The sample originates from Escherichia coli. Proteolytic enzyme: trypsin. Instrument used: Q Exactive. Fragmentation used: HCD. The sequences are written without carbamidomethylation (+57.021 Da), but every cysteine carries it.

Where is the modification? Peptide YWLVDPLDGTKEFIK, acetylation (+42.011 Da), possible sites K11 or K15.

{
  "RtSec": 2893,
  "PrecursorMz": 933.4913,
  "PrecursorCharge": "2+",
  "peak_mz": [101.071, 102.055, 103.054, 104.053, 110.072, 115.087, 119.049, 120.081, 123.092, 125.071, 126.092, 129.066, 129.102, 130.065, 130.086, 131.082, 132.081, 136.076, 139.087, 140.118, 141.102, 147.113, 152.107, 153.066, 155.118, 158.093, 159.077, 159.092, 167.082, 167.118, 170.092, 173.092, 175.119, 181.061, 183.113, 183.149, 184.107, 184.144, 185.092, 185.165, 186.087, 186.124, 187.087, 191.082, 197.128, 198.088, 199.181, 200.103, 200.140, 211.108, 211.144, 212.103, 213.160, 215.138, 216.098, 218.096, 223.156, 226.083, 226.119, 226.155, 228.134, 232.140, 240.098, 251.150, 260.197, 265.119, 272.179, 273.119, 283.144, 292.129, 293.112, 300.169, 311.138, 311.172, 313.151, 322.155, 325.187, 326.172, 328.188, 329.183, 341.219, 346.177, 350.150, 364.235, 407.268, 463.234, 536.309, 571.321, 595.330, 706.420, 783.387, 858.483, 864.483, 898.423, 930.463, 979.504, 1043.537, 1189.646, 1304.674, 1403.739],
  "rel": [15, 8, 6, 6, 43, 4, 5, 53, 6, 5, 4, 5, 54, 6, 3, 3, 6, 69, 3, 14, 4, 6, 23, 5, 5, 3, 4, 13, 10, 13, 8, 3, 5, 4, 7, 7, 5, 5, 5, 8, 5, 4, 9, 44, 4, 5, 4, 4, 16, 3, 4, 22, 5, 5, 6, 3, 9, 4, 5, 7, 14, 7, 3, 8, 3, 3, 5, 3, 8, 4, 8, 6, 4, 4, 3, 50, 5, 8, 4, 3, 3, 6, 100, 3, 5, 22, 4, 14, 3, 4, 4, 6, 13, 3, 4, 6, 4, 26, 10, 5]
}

The answer is K11, corresponding to YWLVDPLDGTK(+42.01)EFIK. The ions y1 at 147.113, y3 at 407.268 and y4 at 536.309 fit K11 and not K15.

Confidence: fairly confident
Annotated peaks: b2 at 350.150; imm. Y at 136.076; y1-H2O at 129.102; imm. F at 120.081; a2 at 322.155; y10 at 1189.646; b3 at 463.234; y7 at 864.483; imm. W at 159.092; y11 at 1304.674; int. DPL at 326.172; imm. E at 102.055; y8 at 979.504; y1 at 147.113; y12 at 1403.739; y3 at 407.268; int. LVD at 328.188; y4 at 536.309; y5 at 706.420; int. GTK(+42.01)-H2O at 311.172; imm. K(ac)-NH3 at 126.092; y1-NH3 at 130.086; int. GTK(+42.01) at 329.183; y2 at 260.197; y10²⁺ at 595.330